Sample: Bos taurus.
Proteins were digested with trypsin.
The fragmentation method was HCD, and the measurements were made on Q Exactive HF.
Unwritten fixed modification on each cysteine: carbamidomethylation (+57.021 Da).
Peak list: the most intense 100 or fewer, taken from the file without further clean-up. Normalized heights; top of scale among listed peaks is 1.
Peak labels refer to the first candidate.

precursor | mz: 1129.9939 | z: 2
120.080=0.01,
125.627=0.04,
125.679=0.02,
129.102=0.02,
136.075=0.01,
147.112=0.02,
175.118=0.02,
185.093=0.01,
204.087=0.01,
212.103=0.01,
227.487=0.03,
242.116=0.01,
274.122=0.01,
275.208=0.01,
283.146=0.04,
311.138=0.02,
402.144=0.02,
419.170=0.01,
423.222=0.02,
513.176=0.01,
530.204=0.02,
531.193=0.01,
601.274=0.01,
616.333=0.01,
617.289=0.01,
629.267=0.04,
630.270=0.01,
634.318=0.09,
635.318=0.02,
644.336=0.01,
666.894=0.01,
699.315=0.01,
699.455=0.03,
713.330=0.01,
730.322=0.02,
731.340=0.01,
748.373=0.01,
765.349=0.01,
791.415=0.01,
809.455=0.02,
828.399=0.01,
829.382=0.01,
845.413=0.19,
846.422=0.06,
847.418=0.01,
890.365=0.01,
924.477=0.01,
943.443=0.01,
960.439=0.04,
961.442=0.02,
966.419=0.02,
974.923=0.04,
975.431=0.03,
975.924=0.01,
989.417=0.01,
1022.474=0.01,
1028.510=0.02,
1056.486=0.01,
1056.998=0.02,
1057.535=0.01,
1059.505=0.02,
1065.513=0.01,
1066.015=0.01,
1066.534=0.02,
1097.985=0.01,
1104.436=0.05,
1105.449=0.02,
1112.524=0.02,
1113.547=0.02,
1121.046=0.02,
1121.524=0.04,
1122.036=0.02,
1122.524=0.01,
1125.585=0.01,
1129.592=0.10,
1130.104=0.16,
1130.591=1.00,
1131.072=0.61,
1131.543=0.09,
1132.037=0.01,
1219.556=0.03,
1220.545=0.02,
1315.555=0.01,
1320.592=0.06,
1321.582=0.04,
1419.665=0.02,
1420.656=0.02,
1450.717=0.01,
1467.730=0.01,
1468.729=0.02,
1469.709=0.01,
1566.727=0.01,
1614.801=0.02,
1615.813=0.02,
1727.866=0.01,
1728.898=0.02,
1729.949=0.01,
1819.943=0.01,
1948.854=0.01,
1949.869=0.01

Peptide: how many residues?
Residues: 19.

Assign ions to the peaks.
845.413: y7 | 634.318: y5 | 1320.592: y11 | 846.422: y7+i | 974.923: y17^2 | 960.439: y8 | 283.146: a2 | 629.267: int. PSGCQV | 1219.556: y10 | 975.431: y17^2+i | 530.204: int. PSGCQ | 966.419: y17-NH3^2 | 311.138: b2 | 423.222: y3 | 635.318: y5+i | 1419.665: y12 | 402.144: int. PSGC | 129.102: y1-H2O | 147.112: y1 | 961.442: y8+i | 1059.505: y9 | 136.075: imm. Y | 601.274: y10-H2O^2 | 185.093: int. PS | 828.399: y7-NH3 | 630.270: int. PSGCQV+i | 212.103: int. PN | 1948.854: y17 | 617.289: y5-NH3 | 1949.869: y17+i | 765.349: y13-H2O^2 | 748.373: y6 | 120.080: imm. F | 731.340: y6-NH3

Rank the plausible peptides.
FYPSGCQVTCVDPNPNFEK (0.99)

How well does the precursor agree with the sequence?
Error in ppm: -1.8 (calculated m/z 1129.9959).

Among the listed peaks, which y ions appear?
y1, y3, y5, y6, y7, y8, y9, y10, y11, y12 and y17.